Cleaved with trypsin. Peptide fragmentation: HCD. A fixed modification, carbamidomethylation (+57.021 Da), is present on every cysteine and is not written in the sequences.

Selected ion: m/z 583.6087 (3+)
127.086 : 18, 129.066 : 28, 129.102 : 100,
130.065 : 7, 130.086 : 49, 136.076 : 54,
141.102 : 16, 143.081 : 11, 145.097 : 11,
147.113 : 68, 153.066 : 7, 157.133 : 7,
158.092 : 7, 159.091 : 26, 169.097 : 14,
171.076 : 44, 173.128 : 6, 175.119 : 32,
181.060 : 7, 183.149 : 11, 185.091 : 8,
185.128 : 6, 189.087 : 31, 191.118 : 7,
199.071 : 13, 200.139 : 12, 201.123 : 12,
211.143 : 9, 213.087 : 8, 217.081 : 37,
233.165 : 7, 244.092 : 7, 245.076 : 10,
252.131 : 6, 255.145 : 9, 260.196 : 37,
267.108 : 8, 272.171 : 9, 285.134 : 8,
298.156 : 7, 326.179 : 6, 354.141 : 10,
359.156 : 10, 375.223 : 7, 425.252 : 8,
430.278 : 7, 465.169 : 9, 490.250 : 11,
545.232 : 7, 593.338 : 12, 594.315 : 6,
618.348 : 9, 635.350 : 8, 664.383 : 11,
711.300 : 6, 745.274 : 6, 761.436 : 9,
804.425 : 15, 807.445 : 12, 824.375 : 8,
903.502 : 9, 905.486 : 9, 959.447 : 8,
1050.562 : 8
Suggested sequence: TDESEHFVWKDDIK, probability 99%
Molecular formula: C78H113N19O27
Monoisotopic mass: 1747.8053 Da
Precursor error: -0.6 ppm
Explained intensity: 46%
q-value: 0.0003
Order taken from the database: T1-D2, E3-E5
Peak identities: {"129.102": "y1-H2O", "130.086": "y1-NH3", "147.113": "y1", "159.091": "imm(W)", "189.087": "a2", "199.071": "b2-H2O", "217.081": "b2", "260.196": "y2", "354.141": "internal SEH", "359.156": "internal KDD", "375.223": "y3", "490.250": "y4", "545.232": "internal WKDD", "594.315": "y9++", "618.348": "y5", "804.425": "y6", "903.502": "y7", "1050.562": "y8"}